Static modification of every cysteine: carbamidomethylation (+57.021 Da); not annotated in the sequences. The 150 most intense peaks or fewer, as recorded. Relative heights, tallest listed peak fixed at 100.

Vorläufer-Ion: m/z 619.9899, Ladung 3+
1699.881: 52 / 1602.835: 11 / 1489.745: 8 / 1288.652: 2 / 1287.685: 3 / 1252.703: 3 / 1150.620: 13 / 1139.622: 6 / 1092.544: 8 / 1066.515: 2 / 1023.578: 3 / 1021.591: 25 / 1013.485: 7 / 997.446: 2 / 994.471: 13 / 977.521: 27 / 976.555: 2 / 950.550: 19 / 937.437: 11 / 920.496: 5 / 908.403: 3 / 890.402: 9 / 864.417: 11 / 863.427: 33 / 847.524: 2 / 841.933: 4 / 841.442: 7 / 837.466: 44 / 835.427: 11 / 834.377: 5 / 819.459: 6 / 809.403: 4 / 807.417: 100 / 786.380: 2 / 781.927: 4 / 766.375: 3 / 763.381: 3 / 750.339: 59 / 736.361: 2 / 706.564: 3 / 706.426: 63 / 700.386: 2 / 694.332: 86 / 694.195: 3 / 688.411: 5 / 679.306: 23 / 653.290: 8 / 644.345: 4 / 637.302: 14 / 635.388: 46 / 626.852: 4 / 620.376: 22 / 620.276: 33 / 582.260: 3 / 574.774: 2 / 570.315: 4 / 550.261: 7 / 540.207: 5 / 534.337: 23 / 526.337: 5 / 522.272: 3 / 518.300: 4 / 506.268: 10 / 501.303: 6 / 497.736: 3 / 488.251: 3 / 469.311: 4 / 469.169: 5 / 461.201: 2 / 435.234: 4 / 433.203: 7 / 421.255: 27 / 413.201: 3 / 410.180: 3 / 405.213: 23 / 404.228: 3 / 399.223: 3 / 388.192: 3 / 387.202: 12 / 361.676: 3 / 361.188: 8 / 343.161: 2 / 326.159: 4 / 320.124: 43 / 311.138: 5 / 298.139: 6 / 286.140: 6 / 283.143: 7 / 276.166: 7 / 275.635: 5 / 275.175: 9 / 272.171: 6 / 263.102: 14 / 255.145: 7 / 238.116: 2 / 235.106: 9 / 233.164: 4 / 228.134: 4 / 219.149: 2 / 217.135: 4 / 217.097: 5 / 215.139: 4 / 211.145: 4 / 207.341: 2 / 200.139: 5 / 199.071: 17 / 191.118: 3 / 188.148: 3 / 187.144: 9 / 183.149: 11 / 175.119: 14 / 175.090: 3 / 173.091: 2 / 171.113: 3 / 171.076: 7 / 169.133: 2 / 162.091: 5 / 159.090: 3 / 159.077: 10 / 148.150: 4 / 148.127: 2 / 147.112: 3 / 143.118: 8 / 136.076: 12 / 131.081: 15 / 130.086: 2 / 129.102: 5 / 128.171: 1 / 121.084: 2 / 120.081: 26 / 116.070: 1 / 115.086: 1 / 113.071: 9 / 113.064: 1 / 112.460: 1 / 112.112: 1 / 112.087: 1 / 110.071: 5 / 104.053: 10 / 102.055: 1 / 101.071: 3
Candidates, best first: {"GTPLSDHEALMATLFVR": "very high"}
Precursor mass error: +1.3 ppm
Explained intensity: 37%
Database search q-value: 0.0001
Stretches of unproven order: G1-T2, S5-D6, F15-V16
Ions assigned: 175.12 -> y1, 421.26 -> y3, 534.34 -> y4, 635.39 -> y5, 706.43 -> y6, 837.47 -> y7, 950.55 -> y8, 1021.59 -> y9, 1150.62 -> y10, 1287.69 -> y11, 644.35 -> y11 2+, 1489.75 -> y13, 1602.84 -> y14, 1699.88 -> y15, 159.08 -> b2, 908.40 -> b9, 404.23 -> y3-NH3, 688.41 -> y6-H2O, 819.46 -> y7-H2O, 841.44 -> y15-H2O 2+, 841.93 -> y15-NH3 2+, 238.12 -> b3-H2O, 410.18 -> b8-H2O 2+, 890.40 -> b9-H2O, 131.08 -> a2, 228.13 -> a3, 387.20 -> ALMA internal, 399.22 -> TPLS internal, 413.20 -> PLSD internal, 469.17 -> SDHE internal, 550.26 -> PLSDH internal, 679.31 -> PLSDHE internal, 102.06 -> E immonium, 104.05 -> M immonium, 110.07 -> H immonium, 112.09 -> R-NH3 immonium, 120.08 -> F immonium, 121.08 -> F immonium isotope

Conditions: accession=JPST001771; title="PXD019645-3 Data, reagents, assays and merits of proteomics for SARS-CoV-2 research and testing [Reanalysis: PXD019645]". Recorded for this sample: material: cells. The digest was prepared with trypsin. Analysis was carried out on Orbitrap Fusion Lumos.